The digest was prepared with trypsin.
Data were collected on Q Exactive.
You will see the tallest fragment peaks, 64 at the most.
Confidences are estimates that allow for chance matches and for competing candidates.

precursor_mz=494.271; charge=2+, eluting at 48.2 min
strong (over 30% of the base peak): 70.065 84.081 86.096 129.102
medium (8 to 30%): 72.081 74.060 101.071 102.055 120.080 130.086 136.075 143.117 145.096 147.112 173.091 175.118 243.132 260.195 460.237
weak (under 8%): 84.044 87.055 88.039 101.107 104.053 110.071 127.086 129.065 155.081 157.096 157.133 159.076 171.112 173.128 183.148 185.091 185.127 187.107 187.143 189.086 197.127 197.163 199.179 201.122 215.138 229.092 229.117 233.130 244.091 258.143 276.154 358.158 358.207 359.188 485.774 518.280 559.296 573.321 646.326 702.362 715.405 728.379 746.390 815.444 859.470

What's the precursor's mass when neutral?
986.527 Da, found by subtracting 1.00728 from the m/z and multiplying the difference by 2.

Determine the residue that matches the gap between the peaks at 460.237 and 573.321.
A difference of 113.084 is observed; it matches leucine or isoleucine (L/I), residue mass 113.084.

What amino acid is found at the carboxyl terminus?
Lysine (K)

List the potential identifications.
TALEIPSEK
Match confidence: 99%

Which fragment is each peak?
147.112 = y1; 276.154 = y2; 460.237 = y4; 573.321 = y5; 702.362 = y6; 815.444 = y7; 173.091 = b2; 129.102 = y1-H2O; 130.086 = y1-NH3; 258.143 = y2-H2O; 155.081 = b2-H2O; 74.060 = a1; 145.096 = a2; 157.096 = internal PS-CO; 157.133 = internal AL-CO; 185.091 = internal PS; 185.127 = internal AL; 215.138 = internal LE-CO; 243.132 = internal LE; 70.065 = imm. P; 84.044 = imm. E-H2O; 84.081 = imm. K-NH3; 86.096 = imm. L/I; 101.107 = imm. K; 102.055 = imm. E

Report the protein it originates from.
NADPH:adrenodoxin oxidoreductase, mitochondrial (FDXR, A0A671XEK1), residues 249 to 257.

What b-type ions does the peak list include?
b2.